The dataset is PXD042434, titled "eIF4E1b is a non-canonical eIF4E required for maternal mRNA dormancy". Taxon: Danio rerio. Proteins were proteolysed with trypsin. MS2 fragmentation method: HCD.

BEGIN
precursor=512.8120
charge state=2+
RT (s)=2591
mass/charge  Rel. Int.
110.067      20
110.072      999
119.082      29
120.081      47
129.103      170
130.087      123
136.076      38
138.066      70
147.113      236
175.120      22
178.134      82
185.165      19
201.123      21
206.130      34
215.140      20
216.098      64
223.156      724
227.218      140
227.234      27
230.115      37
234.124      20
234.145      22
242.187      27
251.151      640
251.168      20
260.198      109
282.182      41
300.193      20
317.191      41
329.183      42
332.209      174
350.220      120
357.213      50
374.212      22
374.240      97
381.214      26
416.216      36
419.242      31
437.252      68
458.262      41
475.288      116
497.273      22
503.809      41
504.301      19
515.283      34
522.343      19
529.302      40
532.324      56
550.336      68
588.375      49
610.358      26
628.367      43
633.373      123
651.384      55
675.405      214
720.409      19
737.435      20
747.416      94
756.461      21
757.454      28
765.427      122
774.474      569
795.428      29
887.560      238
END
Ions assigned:
mz,ion
147.11,y1
260.20,y2
374.24,y3
475.29,y4
588.38,y5
675.41,y6
774.47,y7
887.56,y8
251.15,b2
350.22,b3
437.25,b4
550.34,b5
651.38,b6
765.43,b7
129.10,y1-H2O
130.09,y1-NH3
242.19,y2-H2O
357.21,y3-NH3
458.26,y4-NH3
756.46,y7-H2O
757.45,y7-NH3
332.21,b3-H2O
419.24,b4-H2O
532.32,b5-H2O
633.37,b6-H2O
317.19,b6-H2O 2+
747.42,b7-H2O
374.21,b7-H2O 2+
223.16,a2
522.34,a5
737.44,a7
503.81,parent-H2O 2+
504.30,parent-NH3 2+
201.12,internal SL
215.14,internal LT
216.10,internal TN
282.18,internal LVS-H2O
300.19,internal LVS
329.18,internal LTN
416.22,internal SLTN
110.07,H immonium
Ranked matches: {"HLVSLTNLK": 0.99}
Formula: C46H81N13O13 | Error: +1.7 ppm | Intensity explained: 87% | Backbone bonds with an ion: 8 of 8 | Organism: Danio rerio | Precursor neutral mass: 1023.609 Da